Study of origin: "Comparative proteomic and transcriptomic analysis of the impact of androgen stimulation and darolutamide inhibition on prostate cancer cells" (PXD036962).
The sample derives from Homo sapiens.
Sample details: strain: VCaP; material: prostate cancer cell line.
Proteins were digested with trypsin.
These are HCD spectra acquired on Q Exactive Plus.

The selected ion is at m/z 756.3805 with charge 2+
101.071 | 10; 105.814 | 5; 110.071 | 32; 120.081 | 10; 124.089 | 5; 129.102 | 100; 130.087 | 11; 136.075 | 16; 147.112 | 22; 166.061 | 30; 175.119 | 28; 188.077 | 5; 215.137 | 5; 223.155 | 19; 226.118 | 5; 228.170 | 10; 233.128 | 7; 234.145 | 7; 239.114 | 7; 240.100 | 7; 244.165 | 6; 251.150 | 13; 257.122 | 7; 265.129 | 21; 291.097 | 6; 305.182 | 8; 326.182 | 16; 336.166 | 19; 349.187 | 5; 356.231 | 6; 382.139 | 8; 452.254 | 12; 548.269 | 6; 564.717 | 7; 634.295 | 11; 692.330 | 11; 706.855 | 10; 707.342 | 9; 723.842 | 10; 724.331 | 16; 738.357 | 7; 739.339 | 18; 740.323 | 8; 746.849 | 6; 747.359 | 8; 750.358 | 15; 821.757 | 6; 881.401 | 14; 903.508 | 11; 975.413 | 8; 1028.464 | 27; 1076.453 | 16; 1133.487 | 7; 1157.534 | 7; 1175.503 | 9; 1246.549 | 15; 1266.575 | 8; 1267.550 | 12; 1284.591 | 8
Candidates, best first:
1. VKQQFMTTQDASK	0.99
Modifications: none
Molecular formula: C64H106N18O22S
Calculated mass: 1510.7450 Da
Bonds covered: 10 of 12
Source protein: Secretagogin (SCGN, O76038)
Species: Homo sapiens
Order taken from the database: Q9-D10
Fragment matches: 147.112 (y1), 234.145 (y2), 305.182 (y3), 548.269 (y5), 750.358 (y7), 881.401 (y8), 1028.464 (y9), 1284.591 (y11), 706.855 (y12^2+), 228.170 (b2), 356.231 (b3), 129.102 (y1-18), 130.087 (y1-17), 1266.575 (y11-18), 1267.550 (y11-17), 634.295 (y11-17^2+), 101.071 (immonium Q), 120.081 (immonium F)